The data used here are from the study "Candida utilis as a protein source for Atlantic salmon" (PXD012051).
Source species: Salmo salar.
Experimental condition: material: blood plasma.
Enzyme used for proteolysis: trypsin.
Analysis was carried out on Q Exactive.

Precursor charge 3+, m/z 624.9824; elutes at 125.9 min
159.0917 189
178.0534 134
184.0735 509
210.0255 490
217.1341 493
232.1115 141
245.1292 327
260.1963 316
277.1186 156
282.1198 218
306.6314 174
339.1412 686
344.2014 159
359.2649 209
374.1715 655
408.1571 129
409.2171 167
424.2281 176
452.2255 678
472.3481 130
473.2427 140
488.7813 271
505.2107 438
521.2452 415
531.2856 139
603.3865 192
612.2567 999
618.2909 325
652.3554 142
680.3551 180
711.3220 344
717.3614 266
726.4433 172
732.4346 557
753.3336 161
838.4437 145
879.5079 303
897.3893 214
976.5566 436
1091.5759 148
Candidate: (+43.01)-THGIC(+57.02)VADPFEMIVLK
Certainty: 0.85
Mods: carbamylation on the N-terminus and carbamidomethylation on C5; Molecular formula: C83H133N21O24S2; Calculated monoisotopic mass: 1871.9274 Da; Explained intensity: 76%; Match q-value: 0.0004; Observed mass: 1871.925 Da
Fragment assignments: 217.1341: int. PF-CO, 245.1292: int. PF, 260.1963: y2, 277.1186: int. FE, 282.1198: b2, 306.6314: b5++, 339.1412: b3, 344.2014: int. MIV, 359.2649: y3, 374.1715: int. PFE, 408.1571: int. FEM, 424.2281: a4, 452.2255: b4, 472.3481: y4, 473.2427: int. EMIV, 488.7813: y8++, 505.2107: int. PFEM, 521.2452: int. FEMI, 603.3865: y5, 612.2567: b5, 711.3220: b6, 717.3614: int. PFEMIV, 732.4346: y6, 879.5079: y7, 897.3893: b8, 976.5566: y8, 1091.5759: y9